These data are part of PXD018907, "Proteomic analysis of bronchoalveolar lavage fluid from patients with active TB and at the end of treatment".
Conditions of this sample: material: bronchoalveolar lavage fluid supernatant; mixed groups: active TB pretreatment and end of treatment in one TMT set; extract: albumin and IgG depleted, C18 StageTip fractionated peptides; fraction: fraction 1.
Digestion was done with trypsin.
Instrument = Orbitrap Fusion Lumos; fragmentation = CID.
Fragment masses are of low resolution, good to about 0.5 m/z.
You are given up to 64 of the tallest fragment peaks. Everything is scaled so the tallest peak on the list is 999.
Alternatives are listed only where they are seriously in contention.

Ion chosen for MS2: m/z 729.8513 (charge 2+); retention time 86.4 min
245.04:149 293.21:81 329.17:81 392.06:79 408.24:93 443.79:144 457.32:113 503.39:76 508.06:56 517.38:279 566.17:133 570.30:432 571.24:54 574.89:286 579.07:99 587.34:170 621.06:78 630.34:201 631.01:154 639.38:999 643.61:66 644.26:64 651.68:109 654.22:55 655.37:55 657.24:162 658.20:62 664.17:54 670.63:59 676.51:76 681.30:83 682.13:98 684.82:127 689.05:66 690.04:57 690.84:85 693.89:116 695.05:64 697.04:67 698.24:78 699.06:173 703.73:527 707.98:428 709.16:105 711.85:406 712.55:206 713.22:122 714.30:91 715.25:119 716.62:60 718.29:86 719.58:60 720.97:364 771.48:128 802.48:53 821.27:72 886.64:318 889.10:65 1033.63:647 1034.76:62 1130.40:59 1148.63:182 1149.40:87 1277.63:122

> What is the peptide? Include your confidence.
1) [TMT6plex]-VQLSNDFDEY | secure

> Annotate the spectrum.
639.38: b4-H2O | 1033.63: b7 | 570.30: b3 | 720.97: prec-H2O^2 | 886.64: b6 | 1148.63: b8 | 657.24: b4 | 771.48: b5 | 1277.63: b9 | 457.32: b2 | 408.24: y3-H2O | 293.21: y2-H2O | 329.17: b1 | 658.20: b4 13C | 1034.76: b7 13C | 571.24: b3 13C | 802.48: y6

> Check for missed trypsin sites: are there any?
No.

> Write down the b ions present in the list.
b1, b2, b3, b4, b5, b6, b7, b8 and b9.

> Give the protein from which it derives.
Complement C3 (C3, P01024), residues 1552 to 1561.